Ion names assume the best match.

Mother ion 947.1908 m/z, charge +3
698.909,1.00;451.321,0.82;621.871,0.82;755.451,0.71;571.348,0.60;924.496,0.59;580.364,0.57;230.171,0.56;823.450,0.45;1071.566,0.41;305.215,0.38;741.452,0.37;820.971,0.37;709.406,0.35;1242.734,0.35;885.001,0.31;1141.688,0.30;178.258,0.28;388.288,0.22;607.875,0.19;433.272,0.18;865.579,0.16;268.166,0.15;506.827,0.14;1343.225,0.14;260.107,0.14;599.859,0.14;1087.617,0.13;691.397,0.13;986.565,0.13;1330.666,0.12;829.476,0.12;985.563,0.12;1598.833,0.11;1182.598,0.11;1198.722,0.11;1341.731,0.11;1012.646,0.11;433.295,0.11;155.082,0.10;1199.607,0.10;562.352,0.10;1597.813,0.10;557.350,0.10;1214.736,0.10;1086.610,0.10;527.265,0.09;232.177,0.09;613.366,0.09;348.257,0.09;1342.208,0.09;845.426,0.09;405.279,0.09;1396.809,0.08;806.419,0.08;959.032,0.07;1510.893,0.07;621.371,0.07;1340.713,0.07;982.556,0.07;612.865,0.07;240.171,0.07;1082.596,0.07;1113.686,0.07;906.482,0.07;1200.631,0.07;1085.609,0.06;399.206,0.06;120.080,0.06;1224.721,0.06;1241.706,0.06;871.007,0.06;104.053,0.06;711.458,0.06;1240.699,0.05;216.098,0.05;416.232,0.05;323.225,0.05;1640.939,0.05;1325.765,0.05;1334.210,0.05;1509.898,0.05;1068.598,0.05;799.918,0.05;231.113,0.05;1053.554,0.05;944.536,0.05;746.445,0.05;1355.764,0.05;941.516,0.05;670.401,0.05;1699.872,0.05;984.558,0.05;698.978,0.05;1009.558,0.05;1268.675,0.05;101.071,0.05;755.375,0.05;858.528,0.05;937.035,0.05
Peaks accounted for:
- 451.321: y1 +K(+304.21)
- 580.364: y2 +E
- 709.406: y3 +E
- 823.450: y4 +N
- 924.496: y5 +T
- 1071.566: y6 +F
- 1330.666: y8 +MQ
- 1597.813: y11 +PGI
- 433.272: b1 +(+304.21)-Q
- 865.579: b2 +K(+304.21)
- 433.295: b2^2
- 1012.646: b3 +F
- 506.827: b3^2
- 1141.688: b4 +E
- 571.348: b4^2
- 1242.734: b5 +T
- 621.871: b5^2
- 670.401: b6^2 +P
- 1396.809: b7 +G
- 698.909: b7^2
- 1509.898: b8 +I
- 755.451: b8^2
- 1640.939: b9 +M
- 820.971: b9^2
- 885.001: b10^2 +Q
- 562.352: y2-H2O
- 691.397: y3-H2O
- 806.419: y4-NH3
- 906.482: y5-H2O
- 1053.554: y6-H2O
- 1182.598: y7-NH3
- 1224.721: b5-H2O
- 612.865: b5-H2O^2
- 746.445: b8-H2O^2
- 405.279: a1
- 1214.736: a5
- 941.516: p-NH3^3
- 155.082: internal PG
- 216.098: internal TN
- 260.107: internal MQ
- 268.166: internal PGI
- 399.206: internal PGIM
- 527.265: internal PGIMQ
- 101.071: imm Q
- 104.053: imm M
- 120.080: imm F
- 305.215: tag ion
- 613.366: b5-H2O^2 M+1
- 1510.893: b8 M+1
Peptide: (+304.21)-QK(+304.21)FETPGIMQFTNEEK(+304.21) (0.99)
PTMs: a TMTpro tag on the N-terminus, a TMTpro tag on K2 and a TMTpro tag on K16; Monoisotopic mass: 2838.5408 Da; Error: +3.5 ppm; Bond coverage: 15 of 15; Source protein: 2-oxoglutarate dehydrogenase complex component E1 (Ogdh, Q60597); Position in protein: 236-251; Neutral mass: 2838.551 Da; Stretches of unproven order: none

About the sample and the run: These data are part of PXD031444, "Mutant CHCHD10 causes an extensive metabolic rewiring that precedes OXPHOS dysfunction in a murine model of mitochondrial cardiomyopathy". Source species: Mus musculus. Heart tissue was minced, homogenized and lysed in 9 M urea, 50 mM Tris pH 8 with phosphatase and protease inhibitors. LC-MS/MS was run on an Orbitrap Fusion Lumos. Conditions of this sample: material: heart. The protein sample was treated with trypsin for digestion. The instrument in this experiment was Orbitrap Fusion Lumos; ions were fragmented by HCD.